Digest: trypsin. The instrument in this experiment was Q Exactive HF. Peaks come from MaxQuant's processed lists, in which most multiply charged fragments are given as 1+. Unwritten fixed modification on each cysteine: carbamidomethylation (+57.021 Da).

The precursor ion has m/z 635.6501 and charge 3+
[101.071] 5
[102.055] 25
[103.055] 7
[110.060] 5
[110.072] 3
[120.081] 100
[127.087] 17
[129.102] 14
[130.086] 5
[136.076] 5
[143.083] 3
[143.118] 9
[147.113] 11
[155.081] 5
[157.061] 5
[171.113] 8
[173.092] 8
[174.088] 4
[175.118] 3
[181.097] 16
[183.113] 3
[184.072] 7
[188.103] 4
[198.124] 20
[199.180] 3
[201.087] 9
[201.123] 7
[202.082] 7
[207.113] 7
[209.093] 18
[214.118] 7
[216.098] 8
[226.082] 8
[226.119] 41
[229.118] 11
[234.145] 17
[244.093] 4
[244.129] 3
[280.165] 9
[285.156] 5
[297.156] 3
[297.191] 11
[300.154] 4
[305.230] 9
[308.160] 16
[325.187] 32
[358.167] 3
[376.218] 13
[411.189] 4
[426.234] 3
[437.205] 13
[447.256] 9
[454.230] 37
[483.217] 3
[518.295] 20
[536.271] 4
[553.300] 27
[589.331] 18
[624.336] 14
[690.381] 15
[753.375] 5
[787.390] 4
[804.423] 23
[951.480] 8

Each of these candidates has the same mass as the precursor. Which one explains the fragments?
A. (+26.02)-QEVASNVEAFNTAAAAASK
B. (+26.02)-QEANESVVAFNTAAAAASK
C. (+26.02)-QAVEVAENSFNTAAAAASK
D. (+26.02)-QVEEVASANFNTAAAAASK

Answer: C
Looking at matched b and y ions, we get 11 for A, 10 for B, 16 for C and 10 for D.

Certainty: 0.90
Identified fragments:
147.113: y1
234.145: y2
376.218: y4
447.256: y5
518.295: y6
589.331: y7
690.381: y8
804.423: y9
951.480: y10
155.081: b1
226.119: b2
325.187: b3
454.230: b4
553.300: b5
624.336: b6
753.375: b7
129.102: y1-H2O
130.086: y1-NH3
787.390: y9-NH3
209.093: b2-NH3
308.160: b3-NH3
437.205: b4-NH3
536.271: b5-NH3
127.087: a1
198.124: a2
297.191: a3
426.234: a4
143.083: int(AA)
143.118: int(AV-CO)
171.113: int(AV)
173.092: int(TA)
174.088: int(NS-CO)
184.072: int(NS-H2O)
188.103: int(NT-CO)
201.087: int(AE)
201.123: int(VE-CO)
202.082: int(NS)
214.118: int(AAA)
216.098: int(NT)
226.082: int(EN-H2O)
229.118: int(VE)
244.093: int(EN)
244.129: int(TAA)
285.156: int(AAAA)
300.154: int(AVE)
101.071: imm Q
102.055: imm E
120.081: imm F